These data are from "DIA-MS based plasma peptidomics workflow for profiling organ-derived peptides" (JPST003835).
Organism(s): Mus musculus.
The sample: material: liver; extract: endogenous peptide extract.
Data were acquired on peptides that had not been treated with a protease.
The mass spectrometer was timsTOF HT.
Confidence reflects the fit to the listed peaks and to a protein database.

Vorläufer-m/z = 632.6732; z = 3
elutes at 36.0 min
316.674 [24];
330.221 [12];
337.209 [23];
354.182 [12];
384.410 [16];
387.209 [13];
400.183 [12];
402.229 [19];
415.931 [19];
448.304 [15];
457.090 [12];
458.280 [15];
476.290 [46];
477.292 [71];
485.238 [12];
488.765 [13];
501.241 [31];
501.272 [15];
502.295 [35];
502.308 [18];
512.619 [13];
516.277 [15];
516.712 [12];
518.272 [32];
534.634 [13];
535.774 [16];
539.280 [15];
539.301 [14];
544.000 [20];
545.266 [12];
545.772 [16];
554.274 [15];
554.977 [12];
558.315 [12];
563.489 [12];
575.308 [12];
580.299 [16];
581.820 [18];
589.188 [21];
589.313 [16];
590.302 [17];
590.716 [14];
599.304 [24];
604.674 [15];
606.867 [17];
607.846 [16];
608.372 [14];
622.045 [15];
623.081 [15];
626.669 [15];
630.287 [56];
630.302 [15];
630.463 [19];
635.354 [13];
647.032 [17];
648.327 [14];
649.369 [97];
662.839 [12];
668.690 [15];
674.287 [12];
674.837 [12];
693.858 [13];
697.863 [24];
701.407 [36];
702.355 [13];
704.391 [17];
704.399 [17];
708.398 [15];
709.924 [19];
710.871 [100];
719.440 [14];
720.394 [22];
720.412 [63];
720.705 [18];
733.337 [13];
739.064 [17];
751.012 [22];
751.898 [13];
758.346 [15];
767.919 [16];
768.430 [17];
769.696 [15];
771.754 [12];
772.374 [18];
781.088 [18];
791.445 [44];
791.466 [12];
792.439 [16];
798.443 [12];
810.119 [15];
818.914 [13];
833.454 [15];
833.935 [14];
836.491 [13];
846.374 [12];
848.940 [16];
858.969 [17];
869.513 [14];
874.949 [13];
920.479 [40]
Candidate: KTFVPQFQEAAFANGKL
Certainty: 99%
Modifications: none
Molecular formula: C89H134N22O24
Monoisotopic mass: 1894.9941 Da
Matched intensity: 35%
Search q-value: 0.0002
Protein match: BRISC and BRCA1-A complex member 2 (Babam2, Q8K3W0)
Position in protein: 367-383
Stretches of unproven order: K1-T2, F3-V4, P5-Q6, F7-Q8, A13-G15, K16-L17
Peak labels: 316.674 = y6-NH3++ | 400.183 = int. QEAA | 458.280 = b4-H2O | 476.290 = b4 | 488.765 = b8++ | 502.295 = y5 | 580.299 = b10-NH3++ | 589.313 = y11-H2O++ | 626.669 = p-H2O+++ | 630.287 = int. PQFQE | 649.369 = y6 | 697.863 = b12++ | 701.407 = b6 | 702.355 = y13-NH3++ | 710.871 = y13++ | 720.412 = y7 | 751.898 = y14-NH3++ | 791.445 = y8 | 818.914 = b15++ | 833.935 = y15++ | 920.479 = y9